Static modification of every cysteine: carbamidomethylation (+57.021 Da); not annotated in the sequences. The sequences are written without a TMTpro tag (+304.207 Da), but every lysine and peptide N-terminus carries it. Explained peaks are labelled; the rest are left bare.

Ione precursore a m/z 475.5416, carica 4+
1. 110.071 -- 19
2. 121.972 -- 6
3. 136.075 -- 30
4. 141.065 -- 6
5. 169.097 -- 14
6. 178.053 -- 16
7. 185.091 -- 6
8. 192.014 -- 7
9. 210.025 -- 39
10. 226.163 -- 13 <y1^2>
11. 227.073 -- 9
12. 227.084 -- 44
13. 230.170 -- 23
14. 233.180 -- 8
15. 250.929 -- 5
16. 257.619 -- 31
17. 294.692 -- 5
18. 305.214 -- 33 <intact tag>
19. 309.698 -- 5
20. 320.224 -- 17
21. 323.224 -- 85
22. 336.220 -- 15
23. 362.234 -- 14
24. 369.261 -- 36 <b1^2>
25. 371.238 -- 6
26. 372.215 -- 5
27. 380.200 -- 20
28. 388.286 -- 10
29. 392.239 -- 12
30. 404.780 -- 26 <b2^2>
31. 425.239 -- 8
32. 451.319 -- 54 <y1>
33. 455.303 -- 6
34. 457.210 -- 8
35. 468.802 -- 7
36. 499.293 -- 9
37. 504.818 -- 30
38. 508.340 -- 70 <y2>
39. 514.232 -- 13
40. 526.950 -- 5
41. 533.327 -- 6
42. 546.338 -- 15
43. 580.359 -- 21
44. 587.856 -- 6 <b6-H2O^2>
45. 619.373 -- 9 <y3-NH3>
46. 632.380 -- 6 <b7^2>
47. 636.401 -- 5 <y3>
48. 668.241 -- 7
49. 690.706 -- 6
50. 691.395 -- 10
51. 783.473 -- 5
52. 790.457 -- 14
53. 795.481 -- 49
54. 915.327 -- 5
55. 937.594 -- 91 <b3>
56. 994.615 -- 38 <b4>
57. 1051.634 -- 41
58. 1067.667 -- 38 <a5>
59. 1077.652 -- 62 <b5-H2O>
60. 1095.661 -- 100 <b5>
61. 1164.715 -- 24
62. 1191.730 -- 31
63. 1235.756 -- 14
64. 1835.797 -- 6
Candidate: KAEGTPAQGK - 0.99
Mods: only the fixed ones
Chemical formula: C65[13C]21H146N16[15N]6O24
Precursor error: -1.8 ppm
Backbone bonds with an ion: 8 of 9
Protein match: Ribosome-binding protein 1 (Rrbp1, F1M853)
Location: 531-540
Observed mass: 1898.137 Da

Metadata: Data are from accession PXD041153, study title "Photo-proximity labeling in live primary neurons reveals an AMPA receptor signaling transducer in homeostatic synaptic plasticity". Material from Rattus norvegicus was analysed. Experimental condition: material: primary neurons. Protease used: trypsin. The instrument was Orbitrap Exploris 480. Note that fragments of known charge are reported as if singly charged.